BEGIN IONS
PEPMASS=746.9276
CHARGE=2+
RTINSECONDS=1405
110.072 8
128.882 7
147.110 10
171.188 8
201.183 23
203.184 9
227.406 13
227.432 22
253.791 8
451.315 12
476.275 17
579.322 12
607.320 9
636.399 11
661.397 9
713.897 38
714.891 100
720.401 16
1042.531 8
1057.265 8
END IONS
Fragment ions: {"y1": 451.315, "y3": 636.399, "b2": 476.275, "b3": 607.320, "b4": 720.401, "b7": 1042.531, "a3": 579.322, "H immonium": 110.072}
Sequence: (+304.21)-NGMLHGQK(+304.21) (0.98)
Molecular formula: C50[13C]14H109N19[15N]2O17S
Precursor mass error: -2.3 ppm
Explained intensity: 27%
Backbone bonds with an ion: 5 of 7
From protein: Beta-2-glycoprotein 1 (APOH, A0A452FXZ3)
Residues: 298-305
Species: Capra hircus
Measured neutral mass: 1491.841 Da

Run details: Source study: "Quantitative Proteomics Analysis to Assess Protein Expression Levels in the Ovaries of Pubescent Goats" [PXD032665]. Sample source (organism): Capra hircus. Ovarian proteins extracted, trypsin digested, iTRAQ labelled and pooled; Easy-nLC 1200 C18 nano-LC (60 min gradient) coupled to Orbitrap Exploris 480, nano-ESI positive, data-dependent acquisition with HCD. Experimental condition: strain: Anhui white goat; material: ovary; itraq mix: prepubertal and pubertal ovaries. Digestion of the proteins employed trypsin.